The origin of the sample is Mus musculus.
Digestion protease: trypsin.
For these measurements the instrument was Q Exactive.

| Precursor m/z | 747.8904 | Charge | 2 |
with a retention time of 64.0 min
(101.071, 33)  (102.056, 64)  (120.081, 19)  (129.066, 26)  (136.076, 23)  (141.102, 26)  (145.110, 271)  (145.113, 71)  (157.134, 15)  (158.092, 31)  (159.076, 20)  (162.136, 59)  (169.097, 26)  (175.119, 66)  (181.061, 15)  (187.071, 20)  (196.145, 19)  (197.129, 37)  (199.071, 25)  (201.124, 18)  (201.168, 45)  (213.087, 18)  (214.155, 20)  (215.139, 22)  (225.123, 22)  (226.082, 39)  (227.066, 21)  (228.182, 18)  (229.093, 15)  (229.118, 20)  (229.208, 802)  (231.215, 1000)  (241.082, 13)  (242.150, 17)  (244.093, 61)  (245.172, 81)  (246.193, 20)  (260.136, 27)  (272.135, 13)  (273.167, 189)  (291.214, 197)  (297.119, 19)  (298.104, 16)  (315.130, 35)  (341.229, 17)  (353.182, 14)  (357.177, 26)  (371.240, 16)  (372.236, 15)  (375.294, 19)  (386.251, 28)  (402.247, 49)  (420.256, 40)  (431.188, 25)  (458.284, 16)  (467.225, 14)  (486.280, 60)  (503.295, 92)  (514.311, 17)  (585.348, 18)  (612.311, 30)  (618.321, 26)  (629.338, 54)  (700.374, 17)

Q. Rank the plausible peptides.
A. (itraq4)-QIQDAIDM(ox)EK(itraq4) (high)

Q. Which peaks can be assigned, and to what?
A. 101.071: Q immonium, 102.056: E immonium, 145.110: cleaved tag, 245.172: a1, 273.167: b1, 291.214: y1, 386.251: b2, 402.247: y2-H2O, 420.256: y2, 503.295: y3-CH4SO, 514.311: b3, 612.311: b4-NH3, 618.321: y4-CH4SO, 629.338: b4, 700.374: b5

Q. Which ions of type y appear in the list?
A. y1 and y2.

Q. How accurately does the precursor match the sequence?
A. The m/z calculates to 747.8892, so the error is +1.5 ppm.

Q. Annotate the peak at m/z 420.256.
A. m/z 420.256 is assigned as y2, that is, the last 2 residues (EK), charge 1+.